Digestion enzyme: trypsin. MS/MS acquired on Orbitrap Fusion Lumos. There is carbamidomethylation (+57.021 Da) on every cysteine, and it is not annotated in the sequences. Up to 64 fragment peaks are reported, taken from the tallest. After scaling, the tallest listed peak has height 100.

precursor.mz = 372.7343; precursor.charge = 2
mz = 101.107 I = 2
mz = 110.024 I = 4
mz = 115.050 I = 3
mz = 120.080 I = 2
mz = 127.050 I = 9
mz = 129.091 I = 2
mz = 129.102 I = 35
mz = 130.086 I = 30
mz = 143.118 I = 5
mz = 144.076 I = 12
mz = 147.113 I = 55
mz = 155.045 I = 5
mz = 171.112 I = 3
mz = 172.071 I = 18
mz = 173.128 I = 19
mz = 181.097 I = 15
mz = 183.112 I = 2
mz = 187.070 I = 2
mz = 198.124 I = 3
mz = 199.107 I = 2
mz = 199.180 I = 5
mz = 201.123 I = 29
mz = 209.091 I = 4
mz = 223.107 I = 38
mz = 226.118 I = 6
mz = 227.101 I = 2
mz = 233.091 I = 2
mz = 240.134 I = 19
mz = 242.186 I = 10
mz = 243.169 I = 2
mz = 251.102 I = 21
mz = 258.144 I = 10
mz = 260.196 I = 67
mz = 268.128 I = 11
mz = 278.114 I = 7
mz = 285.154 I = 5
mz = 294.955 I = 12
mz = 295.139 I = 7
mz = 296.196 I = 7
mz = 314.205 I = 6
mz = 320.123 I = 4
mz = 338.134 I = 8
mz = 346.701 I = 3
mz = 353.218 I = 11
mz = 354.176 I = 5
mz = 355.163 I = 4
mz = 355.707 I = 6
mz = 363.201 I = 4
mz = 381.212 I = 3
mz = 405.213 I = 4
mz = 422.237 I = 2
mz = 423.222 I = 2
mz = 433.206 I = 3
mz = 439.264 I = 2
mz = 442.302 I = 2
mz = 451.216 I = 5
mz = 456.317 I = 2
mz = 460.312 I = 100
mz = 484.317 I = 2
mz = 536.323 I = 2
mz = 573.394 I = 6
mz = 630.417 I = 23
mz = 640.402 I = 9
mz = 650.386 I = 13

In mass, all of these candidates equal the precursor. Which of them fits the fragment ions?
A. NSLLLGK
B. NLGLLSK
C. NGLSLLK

NGLSLLK, listed as C.

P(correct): 0.99
Ions assigned: 147.11 y1, 260.20 y2, 460.31 y4, 573.39 y5, 630.42 y6, 172.07 b2, 285.15 b3, 129.10 y1-H2O, 130.09 y1-NH3, 242.19 y2-H2O, 243.17 y2-NH3, 442.30 y4-H2O, 155.05 b2-NH3, 268.13 b3-NH3, 354.18 b4-H2O, 355.16 b4-NH3, 144.08 a2, 143.12 GL-CO internal, 171.11 GL internal, 173.13 LS-CO internal, 183.11 LS-H2O internal, 201.12 LS internal, 240.13 GLS-H2O internal, 258.14 GLS internal, 296.20 LSL-H2O internal, 314.21 LSL internal, 101.11 imm. K